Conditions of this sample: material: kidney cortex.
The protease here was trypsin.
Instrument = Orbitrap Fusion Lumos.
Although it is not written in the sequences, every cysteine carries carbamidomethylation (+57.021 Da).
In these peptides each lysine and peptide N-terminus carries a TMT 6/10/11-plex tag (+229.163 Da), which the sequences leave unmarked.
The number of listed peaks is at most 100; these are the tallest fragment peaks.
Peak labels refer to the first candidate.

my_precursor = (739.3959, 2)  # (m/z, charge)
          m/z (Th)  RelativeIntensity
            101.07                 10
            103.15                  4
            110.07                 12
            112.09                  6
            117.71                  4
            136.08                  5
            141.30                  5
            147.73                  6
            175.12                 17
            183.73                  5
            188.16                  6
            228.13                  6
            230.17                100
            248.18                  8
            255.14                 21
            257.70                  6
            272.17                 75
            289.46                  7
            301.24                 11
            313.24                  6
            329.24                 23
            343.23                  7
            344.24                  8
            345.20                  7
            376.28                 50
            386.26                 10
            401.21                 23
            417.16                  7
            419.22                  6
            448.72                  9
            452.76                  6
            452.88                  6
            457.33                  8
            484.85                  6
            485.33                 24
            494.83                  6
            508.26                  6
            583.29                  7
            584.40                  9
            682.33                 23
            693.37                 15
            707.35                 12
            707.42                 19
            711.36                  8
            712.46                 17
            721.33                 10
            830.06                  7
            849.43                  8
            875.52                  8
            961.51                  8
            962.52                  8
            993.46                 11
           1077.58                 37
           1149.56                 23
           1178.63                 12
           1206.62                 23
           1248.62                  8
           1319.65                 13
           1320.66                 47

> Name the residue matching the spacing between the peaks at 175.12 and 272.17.
Gap of 97.05 observed, consistent with residue mass 97.05 for proline (P).

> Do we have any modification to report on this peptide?
Negative.

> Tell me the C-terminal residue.
Arginine (R).

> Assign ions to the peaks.
175.12 [y(1)] | 272.17 [y(2)] | 401.21 [y(3)] | 993.46 [y(8)] | 1149.56 [y(10)] | 329.24 [b(1)] | 386.26 [b(2)] | 485.33 [b(3)] | 584.40 [b(4)] | 712.46 [b(5)] | 875.52 [b(6)] | 1077.58 [b(8)] | 1206.62 [b(9)] | 255.14 [y(2)-NH3] | 301.24 [a(1)] | 457.33 [a(3)] | 1178.63 [a(9)] | 228.13 [VQ internal] | 101.07 [imm. Q] | 112.09 [imm. R-NH3] | 136.08 [imm. Y] | 230.17 [tag ion]

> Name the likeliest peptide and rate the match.
VGVVQYSDEPR
Estimated confidence: secure, 99%
Could also be: none close

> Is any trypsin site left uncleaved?
Zero.